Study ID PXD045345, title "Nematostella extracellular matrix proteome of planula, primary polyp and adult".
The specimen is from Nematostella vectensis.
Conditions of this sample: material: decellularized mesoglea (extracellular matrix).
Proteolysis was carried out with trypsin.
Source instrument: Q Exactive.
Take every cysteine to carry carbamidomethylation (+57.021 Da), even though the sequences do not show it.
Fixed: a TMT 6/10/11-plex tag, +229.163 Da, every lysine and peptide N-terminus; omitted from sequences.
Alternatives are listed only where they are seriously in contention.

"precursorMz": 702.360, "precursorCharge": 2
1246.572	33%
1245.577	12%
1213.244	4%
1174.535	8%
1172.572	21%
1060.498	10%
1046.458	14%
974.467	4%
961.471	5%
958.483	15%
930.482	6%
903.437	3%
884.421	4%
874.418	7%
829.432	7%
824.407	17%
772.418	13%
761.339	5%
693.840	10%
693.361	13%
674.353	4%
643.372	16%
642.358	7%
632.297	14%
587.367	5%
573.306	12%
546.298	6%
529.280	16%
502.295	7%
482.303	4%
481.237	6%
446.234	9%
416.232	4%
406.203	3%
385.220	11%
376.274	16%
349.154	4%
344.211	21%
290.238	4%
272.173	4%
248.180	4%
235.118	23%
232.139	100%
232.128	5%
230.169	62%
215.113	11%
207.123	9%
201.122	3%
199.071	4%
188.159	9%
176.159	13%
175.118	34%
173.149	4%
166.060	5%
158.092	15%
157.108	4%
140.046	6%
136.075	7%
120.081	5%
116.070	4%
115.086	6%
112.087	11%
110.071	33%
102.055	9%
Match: NWIEGEVN[Deamidated]GR (99%)
Molecular formula: C58[13C]4H95N16[15N]O20 | Intensity explained: 53% | Bond coverage: 8 of 9 | Species: Nematostella vectensis | Neutral mass: 1402.705 Da
Interpreted peaks:
1246.572	33% <n/a>
1245.577	12% <n/a>
1213.244	4% <n/a>
1174.535	8% <n/a>
1172.572	21% <b_8>
1060.498	10% <y_9>
1046.458	14% <n/a>
974.467	4% <n/a>
961.471	5% <n/a>
958.483	15% <b_6>
930.482	6% <a_6>
903.437	3% <n/a>
884.421	4% <n/a>
874.418	7% <y_8>
829.432	7% <b_5>
824.407	17% <n/a>
772.418	13% <b_4>
761.339	5% <y_7>
693.840	10% <precursor-NH3++>
693.361	13% <n/a>
674.353	4% <n/a>
643.372	16% <b_3>
642.358	7% <n/a>
632.297	14% <y_6>
587.367	5% <n/a>
573.306	12% <n/a>
546.298	6% <n/a>
529.280	16% <n/a>
502.295	7% <a_2>
482.303	4% <n/a>
481.237	6% <n/a>
446.234	9% <y_4>
416.232	4% <n/a>
406.203	3% <n/a>
385.220	11% <n/a>
376.274	16% <n/a>
349.154	4% <n/a>
344.211	21% <b_1>
290.238	4% <n/a>
272.173	4% <n/a>
248.180	4% <n/a>
235.118	23% <n/a>
232.139	100% <y_2>
232.128	5% <n/a>
230.169	62% <whole tag>
215.113	11% <y_2-NH3>
207.123	9% <n/a>
201.122	3% <n/a>
199.071	4% <n/a>
188.159	9% <n/a>
176.159	13% <n/a>
175.118	34% <y_1>
173.149	4% <n/a>
166.060	5% <n/a>
158.092	15% <y_1-NH3>
157.108	4% <y_1-H2O>
140.046	6% <n/a>
136.075	7% <n/a>
120.081	5% <n/a>
116.070	4% <n/a>
115.086	6% <n/a>
112.087	11% <immonium R-NH3>
110.071	33% <n/a>
102.055	9% <immonium E>